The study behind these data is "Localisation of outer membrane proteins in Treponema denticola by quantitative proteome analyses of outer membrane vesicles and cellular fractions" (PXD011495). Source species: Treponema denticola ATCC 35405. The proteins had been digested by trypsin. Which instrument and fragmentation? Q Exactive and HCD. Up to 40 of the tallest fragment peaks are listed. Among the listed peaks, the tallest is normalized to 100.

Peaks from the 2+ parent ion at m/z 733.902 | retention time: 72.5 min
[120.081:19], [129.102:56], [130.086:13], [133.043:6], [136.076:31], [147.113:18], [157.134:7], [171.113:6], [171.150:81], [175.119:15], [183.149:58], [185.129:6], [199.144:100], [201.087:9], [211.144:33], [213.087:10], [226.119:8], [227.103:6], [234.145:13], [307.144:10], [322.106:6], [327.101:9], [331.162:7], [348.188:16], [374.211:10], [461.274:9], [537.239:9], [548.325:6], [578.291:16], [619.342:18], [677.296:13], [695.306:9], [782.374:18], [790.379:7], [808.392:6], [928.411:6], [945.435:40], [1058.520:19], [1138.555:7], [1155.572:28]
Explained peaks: y1-H2O = 129.102, y1-NH3 = 130.086, Y immonium = 136.076, y1 = 147.113, a2 = 171.150, internal-IP-CO = 183.149, b2 = 199.144, internal-IP = 211.144, y2 = 234.145, internal-M(+31.99)GT = 322.106, internal-YM(+31.99) = 327.101, y3-NH3 = 331.162, y3 = 348.188, internal-PLY = 374.211, y4 = 461.274, internal-PLYM(+31.99) = 537.239, y10++ = 578.291, y6 = 619.342, internal-PLYM(+31.99)GT = 695.306, y7 = 782.374, y8-NH3 = 928.411, y8 = 945.435, y9 = 1058.520, y10-NH3 = 1138.555, y10 = 1155.572
Possible sequences:
1) VVIPLYM(+31.99)GTLNSK (0.90)
Calculated monoisotopic mass: 1465.7851 Da | Intensity explained: 83% | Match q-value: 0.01 | Source protein: Major outer sheath protein (TDE_0405, F7IWF6) | Residues: 58-70 | Organism: Treponema denticola | Precursor neutral mass: 1465.789 Da | Stretches of unproven order: G8-T9